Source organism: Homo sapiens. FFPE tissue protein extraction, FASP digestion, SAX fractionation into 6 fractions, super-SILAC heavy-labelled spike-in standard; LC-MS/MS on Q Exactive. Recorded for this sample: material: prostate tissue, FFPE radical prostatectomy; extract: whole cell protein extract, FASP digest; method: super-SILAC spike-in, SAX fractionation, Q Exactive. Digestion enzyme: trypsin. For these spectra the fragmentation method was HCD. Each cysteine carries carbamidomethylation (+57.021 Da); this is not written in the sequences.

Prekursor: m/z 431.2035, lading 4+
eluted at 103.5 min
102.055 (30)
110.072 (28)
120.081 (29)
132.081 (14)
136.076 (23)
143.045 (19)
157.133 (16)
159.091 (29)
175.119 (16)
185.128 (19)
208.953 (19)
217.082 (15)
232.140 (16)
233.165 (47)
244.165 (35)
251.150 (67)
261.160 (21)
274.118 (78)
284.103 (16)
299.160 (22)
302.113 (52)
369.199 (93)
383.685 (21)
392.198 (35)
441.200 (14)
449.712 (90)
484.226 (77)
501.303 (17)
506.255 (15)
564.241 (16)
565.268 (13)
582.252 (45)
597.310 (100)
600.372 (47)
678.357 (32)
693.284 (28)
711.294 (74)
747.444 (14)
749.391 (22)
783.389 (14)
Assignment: LHTDDELN[Deamidated]WLDHGR
Estimated confidence: very strong
Could also be: -
Modifications: deamidation on N8
Elemental formula: C74H108N22O26
Theoretical neutral mass: 1720.7805 Da
Mass error: +2.5 ppm
Bonds covered: 10 of 13
Protein: Talin-1 (TLN1, Q9Y490)
Protein positions: 165-178
Precursor neutral mass: 1720.785 Da
Residues whose order the peaks leave open: L1-H2, T3-D5
Identified fragments: 175.12 y1 | 232.14 y2 | 369.20 y3 | 484.23 y4 | 597.31 y5 | 299.16 y5++ | 783.39 y6 | 392.20 y6++ | 449.71 y7++ | 506.26 y8++ | 251.15 b2 | 582.25 b5 | 711.29 b6 | 383.69 y6-NH3++ | 441.20 y7-NH3++ | 564.24 b5-H2O | 693.28 b6-H2O | 217.08 int(TD) | 274.12 int(N[Deamidated]W-CO) | 302.11 int(N[Deamidated]W) | 102.06 immonium E | 110.07 immonium H | 159.09 immonium W